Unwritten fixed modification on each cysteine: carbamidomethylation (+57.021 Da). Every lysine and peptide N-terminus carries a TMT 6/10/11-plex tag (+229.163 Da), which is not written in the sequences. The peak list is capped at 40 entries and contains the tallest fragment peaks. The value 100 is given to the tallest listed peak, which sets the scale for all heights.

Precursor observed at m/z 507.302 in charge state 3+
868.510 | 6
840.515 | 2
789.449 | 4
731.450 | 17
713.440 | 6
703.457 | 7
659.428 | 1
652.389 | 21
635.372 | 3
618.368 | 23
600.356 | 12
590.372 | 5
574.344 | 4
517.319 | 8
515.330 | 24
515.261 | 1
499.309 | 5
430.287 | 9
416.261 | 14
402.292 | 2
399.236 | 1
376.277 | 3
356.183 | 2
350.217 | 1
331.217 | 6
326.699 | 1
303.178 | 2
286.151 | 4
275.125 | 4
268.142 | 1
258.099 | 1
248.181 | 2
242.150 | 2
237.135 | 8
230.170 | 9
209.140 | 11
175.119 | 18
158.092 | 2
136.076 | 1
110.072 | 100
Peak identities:
imm H 110.07
y1-NH3 158.09
y1 175.12
internal-HV-CO 209.14
tag ion 230.17
internal-HV 237.14
internal-LQ 242.15
internal-HH 275.13
y2-NH3 286.15
y2 303.18
y5++ 326.70
b1 331.22
internal-HVL 350.22
y3-NH3 399.24
a2 402.29
y3 416.26
b2 430.29
b3-H2O 499.31
y4 515.33
b3 517.32
a4 590.37
b4-H2O 600.36
b4 618.37
y5 652.39
a5 703.46
b5-H2O 713.44
b5 731.45
y6 789.45
a6 840.52
b6 868.51
Rank 1: TVSTLHHVLQR
Estimated confidence: confident, 99%
Mods: only the fixed ones
Explained intensity: 94%
Backbone bonds with an ion: 10 of 10
Source protein: Pyridoxal kinase (PDXK, O00764)
Protein positions: 259-269
Taxon: Homo sapiens
Order not shown by the fragments: none

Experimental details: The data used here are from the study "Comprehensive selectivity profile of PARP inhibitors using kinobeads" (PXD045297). The sample originates from Homo sapiens. Sample details: material: lysate mix of HEK293, K-562, HepG2 cells and placenta; method: kinobeads pull-down, TMT labelled. The proteins had been digested by trypsin.